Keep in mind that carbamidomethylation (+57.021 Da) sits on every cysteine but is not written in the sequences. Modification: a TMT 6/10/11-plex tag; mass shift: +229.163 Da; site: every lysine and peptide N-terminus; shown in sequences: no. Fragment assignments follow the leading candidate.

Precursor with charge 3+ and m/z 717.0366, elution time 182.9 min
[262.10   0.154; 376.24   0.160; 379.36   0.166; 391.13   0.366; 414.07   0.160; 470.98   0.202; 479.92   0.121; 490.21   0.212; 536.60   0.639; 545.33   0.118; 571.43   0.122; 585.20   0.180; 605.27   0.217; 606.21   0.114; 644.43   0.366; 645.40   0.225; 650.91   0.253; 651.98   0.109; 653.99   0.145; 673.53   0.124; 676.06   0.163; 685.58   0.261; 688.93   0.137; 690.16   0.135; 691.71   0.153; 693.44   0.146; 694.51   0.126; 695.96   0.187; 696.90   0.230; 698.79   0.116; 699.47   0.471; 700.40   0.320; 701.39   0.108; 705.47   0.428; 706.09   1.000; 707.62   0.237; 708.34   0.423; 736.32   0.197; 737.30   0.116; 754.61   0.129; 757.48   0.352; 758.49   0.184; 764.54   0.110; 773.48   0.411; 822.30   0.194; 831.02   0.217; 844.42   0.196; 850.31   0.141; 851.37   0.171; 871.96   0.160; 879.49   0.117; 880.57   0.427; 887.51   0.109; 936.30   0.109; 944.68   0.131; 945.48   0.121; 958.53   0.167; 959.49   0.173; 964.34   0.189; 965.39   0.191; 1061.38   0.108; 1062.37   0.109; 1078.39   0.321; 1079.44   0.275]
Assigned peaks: 262.10 [y2], 391.13 [y3], 490.21 [y4], 605.27 [y5], 736.32 [y6], 850.31 [y7], 964.34 [y8], 1078.39 [y9], 696.90 [y12²⁺], 545.33 [b3], 644.43 [b4], 757.48 [b5], 844.42 [b6], 958.53 [b7], 536.60 [b8²⁺], 707.62 [b11²⁺], 944.68 [b15²⁺], 606.21 [y5 isotope], 737.30 [y6 isotope], 758.49 [b5 isotope], 1079.44 [y9 isotope]
Candidates, best first:
* LAMVLSNLNNNMDVESR (confidence 99%)
Mods: only the fixed ones | Formula: C86[13C]4H154N25[15N]O30S2 | Monoisotopic mass: 2148.0870 Da | Precursor mass error: +0.4 ppm | Matched intensity: 35% | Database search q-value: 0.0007 | From protein: Protein transport protein Sec16A (SEC16A, O15027) | Residues: 1705-1721 | Species: Homo sapiens | Precursor neutral mass: 2148.088 Da | Order not shown by the fragments: L1-M3, S16-R17

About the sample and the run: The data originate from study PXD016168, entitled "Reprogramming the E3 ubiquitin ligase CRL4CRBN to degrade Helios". The origin of the sample is Homo sapiens. The sample: run type: fraction series; strain: Jurkat; material: cells; health: T-cell acute lymphoblastic leukemia cell line; time: 4 hours; tmt channels: vehicle (DMSO) x3, ALV1 1 µM, ALV2 1 µM; fraction: 5. Digest: trypsin. Acquisition: CID on Orbitrap Fusion Lumos. Fragments were measured at unit resolution, so match them within 0.5 m/z.